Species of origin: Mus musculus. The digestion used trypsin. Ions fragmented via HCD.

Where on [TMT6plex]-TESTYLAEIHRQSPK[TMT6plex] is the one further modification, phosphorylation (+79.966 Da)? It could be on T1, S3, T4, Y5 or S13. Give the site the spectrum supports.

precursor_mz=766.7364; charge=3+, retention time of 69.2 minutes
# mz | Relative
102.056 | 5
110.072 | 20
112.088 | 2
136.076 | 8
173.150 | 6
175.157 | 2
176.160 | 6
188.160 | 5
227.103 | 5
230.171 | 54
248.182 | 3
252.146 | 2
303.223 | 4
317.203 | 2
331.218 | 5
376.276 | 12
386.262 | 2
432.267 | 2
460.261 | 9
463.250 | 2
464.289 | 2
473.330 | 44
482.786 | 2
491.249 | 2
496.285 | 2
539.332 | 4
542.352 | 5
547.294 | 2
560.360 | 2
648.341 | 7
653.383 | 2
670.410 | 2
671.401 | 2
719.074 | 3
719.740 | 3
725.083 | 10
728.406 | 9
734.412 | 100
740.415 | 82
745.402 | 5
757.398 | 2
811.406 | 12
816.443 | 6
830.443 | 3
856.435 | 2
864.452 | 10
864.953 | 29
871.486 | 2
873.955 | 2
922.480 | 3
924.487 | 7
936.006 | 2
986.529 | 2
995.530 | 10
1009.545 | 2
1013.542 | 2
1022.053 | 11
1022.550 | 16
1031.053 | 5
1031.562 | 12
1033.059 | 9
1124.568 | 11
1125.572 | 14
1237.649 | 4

S13, not Y5, is consistent with b5 at 811.406, b7 at 995.530 and b8 at 1124.568. A modification at S13 accounts for b5 at 811.406, b7 at 995.530 and b8 at 1124.568, whereas one at T4 does not. On the basis of b5 at 811.406, b7 at 995.530 and b8 at 1124.568, the site that fits is S13, not S3. Site: S13. Peptide: [TMT6plex]-TESTYLAEIHRQS[Phospho]PK[TMT6plex].

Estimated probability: 0.99
Fragment ions: y1 (376.276), y2 (473.330), b1 (331.218), b2 (460.261), b3 (547.294), b4 (648.341), b5 (811.406), b6 (924.487), b7 (995.530), b8 (1124.568), b9 (1237.649), y3-H3PO4 (542.352), y4-H3PO4 (670.410), b11-NH3++ (757.398), b13-H3PO4++ (864.452), a1 (303.223), a2 (432.267), Imm-E (102.056), Imm-H (110.072), Imm-R-NH3 (112.088), Imm-Y (136.076), tag ion (230.171), b8 M+1 (1125.572)